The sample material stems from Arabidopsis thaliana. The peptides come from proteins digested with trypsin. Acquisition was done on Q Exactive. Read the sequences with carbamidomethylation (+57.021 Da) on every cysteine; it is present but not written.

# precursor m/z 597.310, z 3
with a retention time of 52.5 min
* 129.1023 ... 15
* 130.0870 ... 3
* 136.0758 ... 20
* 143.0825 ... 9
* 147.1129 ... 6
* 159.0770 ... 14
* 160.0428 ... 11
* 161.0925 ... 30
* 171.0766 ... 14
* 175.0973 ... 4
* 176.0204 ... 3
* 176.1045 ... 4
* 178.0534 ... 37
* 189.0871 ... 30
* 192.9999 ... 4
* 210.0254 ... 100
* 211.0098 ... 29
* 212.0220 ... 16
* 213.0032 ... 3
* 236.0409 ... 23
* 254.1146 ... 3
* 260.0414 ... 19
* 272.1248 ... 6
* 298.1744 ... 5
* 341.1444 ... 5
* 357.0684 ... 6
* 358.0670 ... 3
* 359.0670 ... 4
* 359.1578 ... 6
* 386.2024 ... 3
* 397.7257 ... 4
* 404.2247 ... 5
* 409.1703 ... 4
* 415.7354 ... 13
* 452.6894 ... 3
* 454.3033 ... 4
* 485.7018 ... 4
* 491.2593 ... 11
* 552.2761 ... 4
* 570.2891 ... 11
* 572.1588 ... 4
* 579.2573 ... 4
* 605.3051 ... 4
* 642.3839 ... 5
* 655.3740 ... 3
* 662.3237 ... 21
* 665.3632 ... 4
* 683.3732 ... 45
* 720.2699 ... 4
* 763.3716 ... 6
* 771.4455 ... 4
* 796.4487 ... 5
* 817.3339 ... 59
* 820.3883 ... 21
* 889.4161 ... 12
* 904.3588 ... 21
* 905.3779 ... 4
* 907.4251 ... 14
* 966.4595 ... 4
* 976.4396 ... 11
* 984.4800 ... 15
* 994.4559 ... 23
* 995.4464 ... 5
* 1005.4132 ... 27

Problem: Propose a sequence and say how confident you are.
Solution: KEGAPSLISSGTGNSSAAR - 0.90

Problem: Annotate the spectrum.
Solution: b7 (683.3732), y11 (994.4559), y9 (820.3883), y7 (662.3237), y10 (907.4251), y10-H2O (889.4161), y11-H2O (976.4396), y5 (491.2593), b6 (570.2891), y8 (763.3716), b8 (796.4487), y4 (404.2247), int PSL (298.1744), b7-H2O (665.3632), b6-H2O (552.2761), y6 (605.3051), b4 (386.2024), a7 (655.3740)

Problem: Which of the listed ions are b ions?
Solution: b4, b6, b7 and b8.

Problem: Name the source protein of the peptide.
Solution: Protein CHUP1, chloroplastic (CHUP1, Q9LI74), residues 738 to 756; it is shared, with other genes numbering 3.

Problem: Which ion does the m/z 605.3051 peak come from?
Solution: The peak at m/z 605.3051 comes from y6, that is, the last 6 residues (NSSAAR), charge 1+.